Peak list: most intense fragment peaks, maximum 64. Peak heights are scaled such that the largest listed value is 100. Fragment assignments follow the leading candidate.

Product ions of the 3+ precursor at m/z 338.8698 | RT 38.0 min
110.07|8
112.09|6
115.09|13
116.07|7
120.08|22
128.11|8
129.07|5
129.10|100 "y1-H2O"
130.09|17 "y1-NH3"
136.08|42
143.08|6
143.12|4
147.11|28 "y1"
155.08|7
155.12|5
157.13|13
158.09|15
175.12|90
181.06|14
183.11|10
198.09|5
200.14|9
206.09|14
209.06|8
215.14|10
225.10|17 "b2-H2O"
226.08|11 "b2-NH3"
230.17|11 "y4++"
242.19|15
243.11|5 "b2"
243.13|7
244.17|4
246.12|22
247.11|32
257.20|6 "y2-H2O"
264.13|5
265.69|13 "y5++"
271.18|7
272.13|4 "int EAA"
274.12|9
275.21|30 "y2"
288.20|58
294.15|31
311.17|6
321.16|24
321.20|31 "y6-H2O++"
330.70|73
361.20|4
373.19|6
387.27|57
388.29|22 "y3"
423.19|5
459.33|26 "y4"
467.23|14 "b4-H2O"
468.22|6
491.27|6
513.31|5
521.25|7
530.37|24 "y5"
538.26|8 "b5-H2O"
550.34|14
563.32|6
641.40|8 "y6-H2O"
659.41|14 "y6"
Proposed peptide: QNLEAALKK (prob. 0.99)
Chemical formula: C44H79N13O14; Calculated mass: 1013.5869 Da; Precursor mass error: +0.6 ppm; Matched intensity: 35%; Bond coverage: 7 of 8; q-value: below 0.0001; Protein: Oligomycin sensitivity conferral protein (733114, Q1HPX3); Residues: 151-159; Protein's organism: Bombyx mori; Observed mass: 1013.588 Da; Stretches of unproven order: Q1-N2

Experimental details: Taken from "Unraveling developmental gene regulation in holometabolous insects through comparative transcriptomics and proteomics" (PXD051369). Sample organism: Bombyx mori. Sample conditions: material: whole animal; time: pupa, day 3 post-pupation; stage: pupa. Proteolysis was carried out with trypsin. MS instrument: Orbitrap Exploris 480 | fragmentation: HCD.